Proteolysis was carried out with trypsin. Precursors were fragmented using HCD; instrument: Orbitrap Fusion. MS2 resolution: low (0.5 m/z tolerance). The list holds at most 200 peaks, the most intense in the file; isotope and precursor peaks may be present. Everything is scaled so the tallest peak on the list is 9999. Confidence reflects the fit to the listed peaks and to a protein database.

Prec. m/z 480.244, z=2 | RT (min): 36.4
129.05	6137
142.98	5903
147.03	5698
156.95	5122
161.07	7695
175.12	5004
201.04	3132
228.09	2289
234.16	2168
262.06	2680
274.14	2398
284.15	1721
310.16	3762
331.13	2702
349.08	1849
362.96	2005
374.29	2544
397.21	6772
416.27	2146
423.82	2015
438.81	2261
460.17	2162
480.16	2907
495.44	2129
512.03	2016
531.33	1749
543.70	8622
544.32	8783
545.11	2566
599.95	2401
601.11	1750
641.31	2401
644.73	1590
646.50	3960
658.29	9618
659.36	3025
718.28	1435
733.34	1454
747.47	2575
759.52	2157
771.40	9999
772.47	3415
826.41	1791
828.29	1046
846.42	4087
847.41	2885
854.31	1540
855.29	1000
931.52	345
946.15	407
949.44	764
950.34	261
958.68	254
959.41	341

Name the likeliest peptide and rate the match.
STINFSYK (99%)

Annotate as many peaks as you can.
147.03 = y1, 310.16 = y2, 397.21 = y3, 544.32 = y4, 658.29 = y5, 771.40 = y6, 416.27 = b4, 129.05 = y1-H2O, 641.31 = y5-NH3, 284.15 = b3-H2O, 161.07 = a2, 274.14 = a3, 659.36 = y5 isotope, 772.47 = y6 isotope

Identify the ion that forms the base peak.
That peak, m/z 771.40, is y6: the last 6 residues (INFSYK), charge 1+.